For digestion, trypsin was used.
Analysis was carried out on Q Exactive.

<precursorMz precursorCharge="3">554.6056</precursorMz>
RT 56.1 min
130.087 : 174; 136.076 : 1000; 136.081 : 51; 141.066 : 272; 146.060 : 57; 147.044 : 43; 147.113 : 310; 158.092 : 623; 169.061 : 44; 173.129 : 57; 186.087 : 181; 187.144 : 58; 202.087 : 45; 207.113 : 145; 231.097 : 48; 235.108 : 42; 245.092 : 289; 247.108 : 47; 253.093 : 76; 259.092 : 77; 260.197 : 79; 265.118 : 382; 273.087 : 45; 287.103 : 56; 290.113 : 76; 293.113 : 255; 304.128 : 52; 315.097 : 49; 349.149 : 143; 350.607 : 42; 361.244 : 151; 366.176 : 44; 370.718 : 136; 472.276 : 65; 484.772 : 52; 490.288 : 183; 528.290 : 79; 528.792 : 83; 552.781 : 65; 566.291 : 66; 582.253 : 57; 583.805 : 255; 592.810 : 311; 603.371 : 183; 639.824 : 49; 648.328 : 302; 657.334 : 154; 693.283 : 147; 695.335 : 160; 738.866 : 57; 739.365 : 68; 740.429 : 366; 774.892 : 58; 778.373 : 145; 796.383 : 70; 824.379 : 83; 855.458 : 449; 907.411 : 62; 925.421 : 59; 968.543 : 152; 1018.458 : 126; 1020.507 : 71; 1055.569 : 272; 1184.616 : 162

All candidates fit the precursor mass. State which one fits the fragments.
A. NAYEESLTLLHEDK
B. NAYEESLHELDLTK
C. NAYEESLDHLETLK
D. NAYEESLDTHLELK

Choice C, NAYEESLDHLETLK. Counting the matched b and y ions gives 12 for A, 13 for B, 18 for C and 15 for D.

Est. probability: 99%
Fragment matches: 130.09 is y1-NH3 | 136.08 is Imm-Y | 147.11 is y1 | 158.09 is a2 | 169.06 is b2-NH3 | 186.09 is b2 | 207.11 is int. AY-CO | 231.10 is int. ET | 235.11 is int. AY | 253.09 is int. DH | 259.09 is int. EE | 260.20 is y2 | 265.12 is int. YE-CO | 293.11 is int. YE | 349.15 is b3 | 361.24 is y3 | 366.18 is int. LDH | 370.72 is y6^2 | 472.28 is y4-H2O | 484.77 is y8^2 | 490.29 is y4 | 528.29 is y9^2 | 528.79 is y9^2 isotope | 583.81 is y10-H2O^2 | 592.81 is y10^2 | 603.37 is y5 | 648.33 is y11-H2O^2 | 657.33 is y11^2 | 738.87 is y12^2 | 739.37 is y12^2 isotope | 740.43 is y6 | 855.46 is y7 | 968.54 is y8 | 1055.57 is y9 | 1184.62 is y10